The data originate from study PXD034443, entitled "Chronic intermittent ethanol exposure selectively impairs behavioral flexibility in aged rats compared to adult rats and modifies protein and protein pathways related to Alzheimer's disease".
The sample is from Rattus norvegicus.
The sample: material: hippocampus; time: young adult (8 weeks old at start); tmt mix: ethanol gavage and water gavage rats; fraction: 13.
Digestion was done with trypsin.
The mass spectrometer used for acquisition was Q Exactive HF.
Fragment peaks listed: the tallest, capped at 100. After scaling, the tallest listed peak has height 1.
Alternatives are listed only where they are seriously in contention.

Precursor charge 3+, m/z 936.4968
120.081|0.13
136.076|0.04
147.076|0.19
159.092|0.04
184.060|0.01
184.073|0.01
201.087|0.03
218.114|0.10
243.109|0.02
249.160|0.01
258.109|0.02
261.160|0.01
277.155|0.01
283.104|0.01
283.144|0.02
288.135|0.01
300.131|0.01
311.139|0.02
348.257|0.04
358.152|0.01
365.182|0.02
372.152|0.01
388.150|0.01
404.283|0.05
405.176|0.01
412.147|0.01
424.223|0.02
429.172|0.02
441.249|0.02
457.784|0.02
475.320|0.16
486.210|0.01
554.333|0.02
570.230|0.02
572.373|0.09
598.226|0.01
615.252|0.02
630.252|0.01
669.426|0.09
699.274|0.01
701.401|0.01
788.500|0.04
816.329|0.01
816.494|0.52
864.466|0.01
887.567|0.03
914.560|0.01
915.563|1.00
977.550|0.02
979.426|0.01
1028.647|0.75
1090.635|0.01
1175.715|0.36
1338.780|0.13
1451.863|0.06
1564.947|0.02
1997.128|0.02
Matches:
  [+304.2071]-VAPPFVLFYLIYTWGNQEFAQ (near certain, 99%)
Intensity explained: 94%
Bonds covered: 15 of 20
From protein: Cytochrome b-c1 complex subunit 8 (Uqcrq, Q7TQ16)
Species: Rattus norvegicus
Specificity: one end was not made by the enzyme
Stretches of unproven order: Y12-T13, W14-E18
What each peak is: 120.081 -> imm F; 136.076 -> imm Y; 147.076 -> y1; 159.092 -> imm W; 201.087 -> y2-NH3; 218.114 -> y2; 243.109 -> int(NQ); 249.160 -> int(YL-CO); 258.109 -> int(QE); 261.160 -> int(LF); 277.155 -> int(YL); 283.144 -> int(FY-CO); 288.135 -> int(TW); 300.131 -> int(GNQ); 311.139 -> int(FY); 358.152 -> int(WGN); 365.182 -> y3; 372.152 -> int(NQE); 404.283 -> b1; 405.176 -> int(QEF); 424.223 -> int(LFY); 429.172 -> int(GNQE); 441.249 -> int(PPFV); 475.320 -> b2; 486.210 -> int(WGNQ); 554.333 -> int(PPFVL); 572.373 -> b3; 669.426 -> b4; 701.401 -> int(PPFVLF); 788.500 -> a5; 816.494 -> b5; 887.567 -> a6; 915.563 -> b6; 979.426 -> y8; 1028.647 -> b7; 1175.715 -> b8; 1338.780 -> b9; 1451.863 -> b10; 1564.947 -> b11; 1997.128 -> b14-H2O